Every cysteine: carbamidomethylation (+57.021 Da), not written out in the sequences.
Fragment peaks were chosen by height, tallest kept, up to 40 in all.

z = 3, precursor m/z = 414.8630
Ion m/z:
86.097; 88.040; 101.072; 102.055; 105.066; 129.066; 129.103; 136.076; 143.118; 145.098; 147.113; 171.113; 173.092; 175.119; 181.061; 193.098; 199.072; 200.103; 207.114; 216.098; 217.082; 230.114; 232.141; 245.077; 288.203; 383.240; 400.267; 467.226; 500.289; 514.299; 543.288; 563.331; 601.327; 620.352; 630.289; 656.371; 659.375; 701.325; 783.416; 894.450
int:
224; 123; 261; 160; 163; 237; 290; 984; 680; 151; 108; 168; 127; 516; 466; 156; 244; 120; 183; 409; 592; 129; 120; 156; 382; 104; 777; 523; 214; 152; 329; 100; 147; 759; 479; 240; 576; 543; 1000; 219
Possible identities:
* DESQYGYPKR (0.99)
Precursor mass error: -0.4 ppm
Intensity explained: 46%
Bonds covered: 6 of 9
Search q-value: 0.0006
Species: Verticillium dahliae
Precursor neutral mass: 1241.567 Da
What each peak is:
* 88.040 = a1
* 101.072 = immonium Q
* 102.055 = immonium E
* 136.076 = immonium Y
* 175.119 = y1
* 216.098 = SQ internal
* 217.082 = a2
* 245.077 = b2
* 383.240 = y3-NH3
* 400.267 = y3
* 563.331 = y4
* 620.352 = y5
* 783.416 = y6
* 894.450 = y7-NH3

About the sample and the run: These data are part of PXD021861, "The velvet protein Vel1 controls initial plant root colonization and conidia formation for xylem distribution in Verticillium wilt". Derived from Verticillium dahliae JR2. Recorded for this sample: strain: JR2; material: mycelium; medium: potato dextrose medium; time: 72 h growth; extract: GFP-Trap affinity pull-down. Digestion was done with trypsin. The spectra were recorded on Q Exactive HF. The peak lists were processed by MaxQuant, which moves fragments of known charge to their 1+ m/z.